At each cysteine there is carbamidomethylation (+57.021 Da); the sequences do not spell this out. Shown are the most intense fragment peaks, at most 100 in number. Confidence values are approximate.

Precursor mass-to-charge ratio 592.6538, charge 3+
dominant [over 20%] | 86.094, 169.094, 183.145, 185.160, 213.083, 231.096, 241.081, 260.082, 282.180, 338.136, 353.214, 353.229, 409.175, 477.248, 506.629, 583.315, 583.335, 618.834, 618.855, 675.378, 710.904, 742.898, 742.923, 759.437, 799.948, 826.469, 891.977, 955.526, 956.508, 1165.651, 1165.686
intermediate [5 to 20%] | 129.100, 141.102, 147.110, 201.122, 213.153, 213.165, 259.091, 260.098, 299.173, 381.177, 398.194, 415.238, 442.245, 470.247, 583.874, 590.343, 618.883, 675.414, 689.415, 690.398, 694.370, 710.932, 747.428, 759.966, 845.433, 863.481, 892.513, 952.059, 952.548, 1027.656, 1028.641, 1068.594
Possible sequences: {"EEPAIAPIEHVLSGWK": "99%"}
Mass error: +8.0 ppm | Explained intensity: 32% | Cleavages seen: 9 of 15 | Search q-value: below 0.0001 | From protein: U3 small nucleolar RNA-associated protein 14 homolog A (UTP14A, Q9BVJ6) | Location: 164-179 | Species: Homo sapiens
Fragment ions: L/I immonium (86.094) | y1 (147.110) | a2 (231.096) | b2-H2O (241.081) | b2 (259.091) | int(PAI) (282.180) | b3-H2O (338.136) | b4-H2O (409.175) | y4 (477.248) | y10++ (583.315) | y11++ (618.834) | y12++ (675.378) | y13++ (710.904) | y14++ (759.437) | y7 (826.469) | y9 (1068.594) | y10 (1165.651)

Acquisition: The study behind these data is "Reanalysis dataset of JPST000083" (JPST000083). The material is from Homo sapiens. Recorded for this sample: strain: 414C2 induced pluripotent stem cell line; material: cells. The proteins had been digested by trypsin. Note that the instrument was TripleTOF 5600.